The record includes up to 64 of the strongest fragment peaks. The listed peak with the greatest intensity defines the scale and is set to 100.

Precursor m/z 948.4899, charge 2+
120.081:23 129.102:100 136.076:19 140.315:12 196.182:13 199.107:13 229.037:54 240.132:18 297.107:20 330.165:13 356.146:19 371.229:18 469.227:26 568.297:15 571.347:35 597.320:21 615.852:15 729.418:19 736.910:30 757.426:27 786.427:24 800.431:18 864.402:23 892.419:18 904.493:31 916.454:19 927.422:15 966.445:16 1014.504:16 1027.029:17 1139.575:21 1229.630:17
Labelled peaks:
  571.347 b5+
  904.493 b7+
  757.426 b6+
  469.227 internal PEEL
  120.081 imm F
  864.402 y7+
  1139.575 y9+
  297.107 y2+
  356.146 internal PEE
  136.076 imm Y
  371.229 b3+
  800.431 b13++
  240.132 b2-H2O+
  568.297 internal PEELV
  330.165 internal EIS
Proposed peptide: KEISLWFKPEELVDY [very likely]
Molecular formula: C91H134N18O26 | Matched intensity: 44% | Bonds covered: 6 of 14 | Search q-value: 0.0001 | Protein: Nucleoside diphosphate kinase B (NME2, P22392) | Location: 128-142 | Taxon: Homo sapiens | Measured neutral mass: 1894.965 Da

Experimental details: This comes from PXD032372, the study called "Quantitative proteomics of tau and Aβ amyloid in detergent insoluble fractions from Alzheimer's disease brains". Organism of origin: Homo sapiens. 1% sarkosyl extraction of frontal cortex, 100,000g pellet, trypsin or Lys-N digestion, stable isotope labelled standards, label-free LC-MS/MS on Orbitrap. Digestion: Lys-N. The instrument in this experiment was Orbitrap Eclipse; ions were fragmented by HCD.